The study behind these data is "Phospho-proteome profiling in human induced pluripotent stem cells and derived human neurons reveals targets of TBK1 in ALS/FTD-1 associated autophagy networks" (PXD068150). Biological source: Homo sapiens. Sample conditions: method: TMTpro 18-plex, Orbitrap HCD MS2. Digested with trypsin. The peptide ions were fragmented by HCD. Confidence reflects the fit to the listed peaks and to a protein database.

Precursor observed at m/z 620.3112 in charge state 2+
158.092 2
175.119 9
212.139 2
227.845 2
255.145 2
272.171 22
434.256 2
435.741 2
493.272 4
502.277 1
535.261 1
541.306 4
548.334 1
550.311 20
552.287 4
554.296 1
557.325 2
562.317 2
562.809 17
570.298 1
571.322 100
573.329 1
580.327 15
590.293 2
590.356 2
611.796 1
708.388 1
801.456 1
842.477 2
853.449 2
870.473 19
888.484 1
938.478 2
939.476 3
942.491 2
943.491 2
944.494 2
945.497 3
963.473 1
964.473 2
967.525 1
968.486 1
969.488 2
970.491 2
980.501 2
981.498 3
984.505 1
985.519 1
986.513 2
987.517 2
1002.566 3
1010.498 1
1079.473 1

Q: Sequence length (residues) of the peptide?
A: Its length is 8 residues.

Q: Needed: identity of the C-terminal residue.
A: Arginine (R)

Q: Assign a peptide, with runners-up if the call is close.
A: [TMTpro]-ERPGGS[Phospho]PR (prob. 0.99)

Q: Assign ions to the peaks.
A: y1-NH3 at 158.092, y1 at 175.119, y2-NH3 at 255.145, y2 at 272.171, b1 at 434.256, b6-H3PO4²⁺ at 435.741, y6-H3PO4 at 552.287, precursor-H3PO4²⁺ at 571.322, b2-NH3 at 573.329, b2 at 590.356, precursor-NH3²⁺ at 611.796, y7-H3PO4 at 708.388, b5 at 801.456, b6-H3PO4 at 870.473, b7-H3PO4 at 967.525

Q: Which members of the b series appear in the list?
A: b1, b2 and b5.

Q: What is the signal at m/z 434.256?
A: The peak at m/z 434.256 comes from b1, that is, the first residue (E), charge 1+.

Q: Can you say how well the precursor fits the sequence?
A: The deviation from the calculated m/z of 620.3119 is -1.2 ppm.

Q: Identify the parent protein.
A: Zinc finger protein 696 (ZNF696, Q9H7X3), residues 81 to 88.